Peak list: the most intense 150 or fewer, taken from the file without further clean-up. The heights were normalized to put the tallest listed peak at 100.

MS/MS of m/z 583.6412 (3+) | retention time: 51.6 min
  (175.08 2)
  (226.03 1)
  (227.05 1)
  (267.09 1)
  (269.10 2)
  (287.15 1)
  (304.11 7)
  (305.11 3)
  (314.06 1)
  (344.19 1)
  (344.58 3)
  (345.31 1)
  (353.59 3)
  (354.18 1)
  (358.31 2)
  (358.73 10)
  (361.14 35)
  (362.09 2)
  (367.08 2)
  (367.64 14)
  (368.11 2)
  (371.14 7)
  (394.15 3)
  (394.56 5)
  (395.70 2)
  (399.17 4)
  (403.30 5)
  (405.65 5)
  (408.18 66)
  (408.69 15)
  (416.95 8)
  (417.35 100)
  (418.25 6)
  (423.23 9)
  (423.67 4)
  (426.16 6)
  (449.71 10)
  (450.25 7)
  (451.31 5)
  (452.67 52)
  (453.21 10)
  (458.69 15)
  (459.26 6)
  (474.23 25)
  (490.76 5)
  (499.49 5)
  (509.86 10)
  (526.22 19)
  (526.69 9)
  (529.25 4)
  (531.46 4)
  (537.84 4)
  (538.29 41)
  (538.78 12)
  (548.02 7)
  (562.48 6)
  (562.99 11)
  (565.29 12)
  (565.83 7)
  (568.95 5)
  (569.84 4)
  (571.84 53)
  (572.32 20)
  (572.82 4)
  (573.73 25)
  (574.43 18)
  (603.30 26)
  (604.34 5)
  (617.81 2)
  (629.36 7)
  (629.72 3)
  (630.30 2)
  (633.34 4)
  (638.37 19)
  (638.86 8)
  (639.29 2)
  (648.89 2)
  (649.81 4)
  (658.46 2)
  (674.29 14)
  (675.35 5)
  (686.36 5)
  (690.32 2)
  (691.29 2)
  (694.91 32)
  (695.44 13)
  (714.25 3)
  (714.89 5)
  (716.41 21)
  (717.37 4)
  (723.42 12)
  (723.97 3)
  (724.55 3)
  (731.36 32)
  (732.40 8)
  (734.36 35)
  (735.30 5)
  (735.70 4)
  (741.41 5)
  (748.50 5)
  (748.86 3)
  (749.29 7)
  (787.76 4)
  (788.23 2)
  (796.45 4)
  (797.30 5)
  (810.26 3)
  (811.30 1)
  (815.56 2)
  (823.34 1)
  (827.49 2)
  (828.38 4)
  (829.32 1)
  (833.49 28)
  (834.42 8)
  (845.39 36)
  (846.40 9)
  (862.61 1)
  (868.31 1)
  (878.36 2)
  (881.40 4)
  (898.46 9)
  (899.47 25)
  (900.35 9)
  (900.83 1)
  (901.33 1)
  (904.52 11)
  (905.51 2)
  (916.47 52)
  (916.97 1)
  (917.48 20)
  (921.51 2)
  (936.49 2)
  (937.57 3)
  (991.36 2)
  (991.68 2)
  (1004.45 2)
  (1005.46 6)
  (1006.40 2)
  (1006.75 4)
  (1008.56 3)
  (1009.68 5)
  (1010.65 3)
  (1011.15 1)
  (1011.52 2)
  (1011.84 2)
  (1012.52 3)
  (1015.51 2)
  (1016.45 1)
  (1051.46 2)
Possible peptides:
1) [+304.2071]-VDNTVANGAEIGER 99%
Modified residues: a TMTpro tag on the N-terminus; Calculated monoisotopic mass: 1747.9025 Da; Backbone bonds with an ion: 11 of 13; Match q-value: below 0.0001; Organism: Streptomyces formicae
Interpreted peaks: 175.08 (y1), 304.11 (y2), 361.14 (y3), 362.09 (y3 isotope), 367.64 (b4++), 417.35 (b5++), 423.23 (y8++), 449.71 (y9-H2O++), 458.69 (y9++), 474.23 (y4), 509.86 (b7++), 538.29 (b8++), 573.73 (b9++), 603.30 (y5), 604.34 (y5 isotope), 633.34 (b3), 638.37 (b10++), 674.29 (y6), 675.35 (y6 isotope), 694.91 (b11++), 716.41 (b4-H2O), 723.42 (b12++), 731.36 (y7), 732.40 (y7 isotope), 734.36 (b4), 735.30 (b4 isotope), 833.49 (b5), 834.42 (b5 isotope), 845.39 (y8), 846.40 (y8 isotope), 898.46 (y9-H2O), 904.52 (b6), 905.51 (b6 isotope), 916.47 (y9), 1015.51 (y10), 1016.45 (y10 isotope)

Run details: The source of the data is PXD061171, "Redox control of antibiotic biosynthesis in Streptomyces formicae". Sample source (organism): Streptomyces formicae. Proteins were proteolysed with trypsin. The peptide ions were fragmented by CID; the mass spectrometer was Orbitrap Eclipse. MS2 resolution: low (0.5 m/z tolerance).